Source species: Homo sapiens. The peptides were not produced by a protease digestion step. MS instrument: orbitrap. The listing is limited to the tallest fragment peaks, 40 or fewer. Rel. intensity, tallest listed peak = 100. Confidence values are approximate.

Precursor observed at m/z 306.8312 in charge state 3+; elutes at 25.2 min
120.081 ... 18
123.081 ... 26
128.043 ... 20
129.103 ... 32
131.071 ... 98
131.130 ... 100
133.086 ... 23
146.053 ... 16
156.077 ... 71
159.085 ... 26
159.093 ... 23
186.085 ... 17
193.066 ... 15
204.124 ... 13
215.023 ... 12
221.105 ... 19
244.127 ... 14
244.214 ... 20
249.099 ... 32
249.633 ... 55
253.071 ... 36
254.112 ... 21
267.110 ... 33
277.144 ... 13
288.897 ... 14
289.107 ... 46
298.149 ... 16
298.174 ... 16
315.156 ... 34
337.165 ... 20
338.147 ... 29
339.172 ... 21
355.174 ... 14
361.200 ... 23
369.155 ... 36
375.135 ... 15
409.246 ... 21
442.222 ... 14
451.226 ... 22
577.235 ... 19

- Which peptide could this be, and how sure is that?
  * AEHLIAQH, probability 90%

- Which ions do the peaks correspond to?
    156.077 y1
  267.110 y2-NH3
  338.147 b3
  355.174 y3
  451.226 b4